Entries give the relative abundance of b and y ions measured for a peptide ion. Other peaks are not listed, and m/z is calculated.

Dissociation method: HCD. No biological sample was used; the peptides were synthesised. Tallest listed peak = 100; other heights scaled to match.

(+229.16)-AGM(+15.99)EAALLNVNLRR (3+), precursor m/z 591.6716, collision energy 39
    175.119	100 <y1>
    301.207	18 <b1>
    329.211	9 <y5++>
    358.229	9 <b2>
    386.233	9 <y6++>
    442.775	18 <y7++>
    499.317	18 <y8++>
    505.264	9 <b3>
    534.835	9 <y9++>
    558.347	18 <y4>
    634.307	36 <b4>
    634.875	27 <y11++>
    657.415	9 <y5>
    771.458	18 <y6>
    884.542	9 <y7>
    889.465	9 <b7>

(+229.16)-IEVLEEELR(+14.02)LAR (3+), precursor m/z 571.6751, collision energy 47
    175.119	52 <y1>
    246.156	12 <y2>
    265.182	1 <y4++>
    321.724	29 <y5++>
    343.254	34 <b1>
    359.240	22 <y3>
    386.245	8 <y6++>
    450.767	6 <y7++>
    472.297	100 <b2>
    515.288	1 <y8++>
    571.365	61 <b3>
    571.830	3 <y9++>
    621.364	4 <y10++>
    642.441	2 <y5>
    677.893	2 <b9++>
    684.449	24 <b4>
    685.886	6 <y11++>
    771.484	1 <y6>
    813.492	12 <b5>
    900.526	1 <y7>
    942.535	7 <b6>
    1029.569	2 <y8>
    1071.577	4 <b7>
    1142.653	1 <y9>

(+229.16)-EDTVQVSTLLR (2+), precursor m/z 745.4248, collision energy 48
    175.119	100 <y1>
    288.203	12 <y2>
    359.213	30 <b1>
    401.287	8 <y3>
    474.240	86 <b2>
    502.335	4 <y4>
    575.287	79 <b3>
    589.367	5 <y5>
    674.356	43 <b4>
    688.435	3 <y6>
    802.414	34 <b5>
    816.494	2 <y7>
    901.483	5 <b6>
    915.562	2 <y8>
    988.515	2 <b7>
    1016.610	4 <y9>
    1131.637	1 <y10>

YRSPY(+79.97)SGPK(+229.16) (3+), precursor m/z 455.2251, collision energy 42
    237.168	46 <y2++>
    252.632	1 <b4++>
    320.172	21 <b2>
    374.147	2 <b5++>
    376.276	100 <y1>
    407.204	33 <b3>
    473.328	39 <y2>
    504.257	4 <b4>
    530.350	11 <y3>
    617.382	9 <y4>
    747.286	3 <b5>
    891.340	2 <b7>

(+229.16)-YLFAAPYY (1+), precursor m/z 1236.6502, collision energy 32
    345.145	19 <y2>
    393.234	47 <b1>
    442.197	10 <y3>
    506.318	59 <b2>
    653.386	67 <b3>
    724.423	100 <b4>
    795.460	55 <b5>
    892.513	19 <b6>
    1055.576	7 <b7>

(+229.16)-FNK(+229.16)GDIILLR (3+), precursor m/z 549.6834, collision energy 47
    175.119	48 <y1>
    288.203	5 <y2>
    377.239	6 <b1>
    401.287	4 <y3>
    424.773	2 <b3++>
    453.284	2 <b4++>
    491.282	3 <b2>
    510.798	100 <b5++>
    514.371	4 <y4>
    567.340	14 <b6++>
    623.882	4 <b7++>
    627.455	14 <y5>
    635.906	1 <y9++>
    799.504	3 <y7>
    1020.588	2 <b5>

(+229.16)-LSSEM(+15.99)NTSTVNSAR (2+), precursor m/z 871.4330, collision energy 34
    175.119	50 <y1>
    246.156	13 <y2>
    333.188	10 <y3>
    343.254	100 <b1>
    430.286	32 <b2>
    447.231	16 <y4>
    517.318	17 <b3>
    546.299	10 <y5>
    646.361	41 <b4>
    647.347	17 <y6>
    734.379	27 <y7>
    835.427	21 <y8>
    949.470	20 <y9>
    1008.487	11 <b7>
    1096.505	10 <y10>
    1196.567	9 <b9>
    1312.580	9 <y12>
    1399.612	22 <y13>

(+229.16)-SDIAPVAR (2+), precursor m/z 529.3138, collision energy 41
    175.119	59 <y1>
    246.156	7 <y2>
    317.202	6 <b1>
    432.229	62 <b2>
    442.277	15 <y4>
    513.314	13 <y5>
    545.313	44 <b3>
    616.350	100 <b4>
    626.398	51 <y6>
    713.403	10 <b5>
    741.425	10 <y7>
    812.472	14 <b6>

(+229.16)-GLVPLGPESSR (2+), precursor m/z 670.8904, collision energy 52
    175.119	28 <y1>
    262.151	7 <y2>
    287.192	100 <b1>
    349.183	14 <y3>
    400.276	82 <b2>
    499.344	51 <b3>
    575.278	3 <y5>
    596.397	2 <b4>
    632.300	5 <y6>
    709.481	2 <b5>
    745.384	2 <y7>
    766.502	3 <b6>
    842.437	5 <y8>

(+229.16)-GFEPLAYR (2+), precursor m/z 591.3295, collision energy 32
    175.119	65 <y1>
    287.192	12 <b1>
    338.182	5 <y2>
    409.219	6 <y3>
    434.260	14 <b2>
    563.303	100 <b3>
    619.356	81 <y5>
    660.355	11 <b4>
    748.399	9 <y6>
    773.440	45 <b5>
    844.477	74 <b6>
    895.467	9 <y7>
    1007.540	27 <b7>

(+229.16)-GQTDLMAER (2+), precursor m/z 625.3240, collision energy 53
    175.119	61 <y1>
    287.192	20 <b1>
    304.162	5 <y2>
    375.199	6 <y3>
    415.250	20 <b2>
    506.239	3 <y4>
    516.298	8 <b3>
    619.323	17 <y5>
    631.325	100 <b4>
    744.409	12 <b5>
    875.449	1 <b6>

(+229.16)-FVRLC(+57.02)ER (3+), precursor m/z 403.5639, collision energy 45
    175.119	100 <y1>
    304.162	16 <y2>
    316.708	23 <b3++>
    377.239	99 <b1>
    416.727	6 <y6++>
    464.192	38 <y3>
    476.307	30 <b2>
    577.276	36 <y4>